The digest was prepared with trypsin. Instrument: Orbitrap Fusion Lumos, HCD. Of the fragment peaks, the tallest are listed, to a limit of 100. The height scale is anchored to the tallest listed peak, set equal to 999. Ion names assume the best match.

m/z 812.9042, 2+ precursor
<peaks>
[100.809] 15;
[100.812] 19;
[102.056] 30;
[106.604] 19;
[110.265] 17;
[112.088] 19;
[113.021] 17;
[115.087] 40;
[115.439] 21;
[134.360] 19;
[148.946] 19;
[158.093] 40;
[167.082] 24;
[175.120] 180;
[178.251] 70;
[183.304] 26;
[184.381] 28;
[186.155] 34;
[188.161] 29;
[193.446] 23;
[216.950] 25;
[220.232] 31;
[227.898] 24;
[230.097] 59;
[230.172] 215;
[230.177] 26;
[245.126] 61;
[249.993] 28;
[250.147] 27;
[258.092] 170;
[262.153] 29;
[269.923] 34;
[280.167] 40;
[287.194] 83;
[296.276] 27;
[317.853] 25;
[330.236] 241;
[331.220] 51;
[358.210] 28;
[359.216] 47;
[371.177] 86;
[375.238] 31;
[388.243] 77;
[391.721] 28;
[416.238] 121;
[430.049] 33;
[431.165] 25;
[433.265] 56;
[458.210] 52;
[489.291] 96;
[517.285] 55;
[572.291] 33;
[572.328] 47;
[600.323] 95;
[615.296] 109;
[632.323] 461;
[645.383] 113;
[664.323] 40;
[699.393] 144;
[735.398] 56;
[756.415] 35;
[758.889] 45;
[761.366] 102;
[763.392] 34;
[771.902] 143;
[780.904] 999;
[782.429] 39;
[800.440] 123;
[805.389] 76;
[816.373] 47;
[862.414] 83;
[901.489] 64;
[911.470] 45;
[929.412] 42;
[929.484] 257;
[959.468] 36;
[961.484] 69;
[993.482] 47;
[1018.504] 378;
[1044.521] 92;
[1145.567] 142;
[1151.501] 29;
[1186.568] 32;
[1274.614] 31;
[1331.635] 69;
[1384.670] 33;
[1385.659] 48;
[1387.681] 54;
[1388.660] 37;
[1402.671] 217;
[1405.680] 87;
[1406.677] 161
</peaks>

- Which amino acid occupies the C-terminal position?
  R = arginine.

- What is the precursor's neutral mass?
  1623.794 Da, found by subtracting 1.00728 from the m/z and multiplying the difference by 2.

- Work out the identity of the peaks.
    780.90 prec-CH4SO++
  632.32 y5
  929.48 b7-CH4SO
  230.17 cleaved tag
  175.12 y1
  699.39 b5-CH4SO
  1145.57 y10-CH4SO
  800.44 b6-CH4SO
  416.24 b2
  615.30 y5-NH3
  761.37 y6
  489.29 a3
  600.32 b4-CH4SO
  1044.52 y9-CH4SO
  371.18 internal PC(+57.02)L
  287.19 b1
  862.41 y7
  388.24 a2
  961.48 y8
  245.13 y2-NH3
  735.40 a5
  517.29 b3
  458.21 internal PC(+57.02)LS
  993.48 b7
  664.32 b4
  158.09 y1-NH3
  763.39 b5
  1186.57 b9-CH4SO
  375.24 y3
  1274.61 y11-CH4SO
  102.06 Imm-E
  262.15 y2
  358.21 y3-NH3
  112.09 Imm-R-NH3

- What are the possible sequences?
  #1 (+229.16)-GETM(+15.99)VTEPC(+57.02)LSR (prob. 0.99)

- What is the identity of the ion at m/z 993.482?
  That peak, m/z 993.482, is b7: the first 7 residues (GETMVTE), charge 1+.

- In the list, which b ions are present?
  b1, b2, b3, b4, b5 and b7.

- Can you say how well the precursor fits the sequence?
  Theoretical m/z 812.8972; mass error +8.6 ppm.

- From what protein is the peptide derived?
  3-phosphoshikimate 1-carboxyvinyltransferase (aroA, B8G2R0), residues 189 to 200.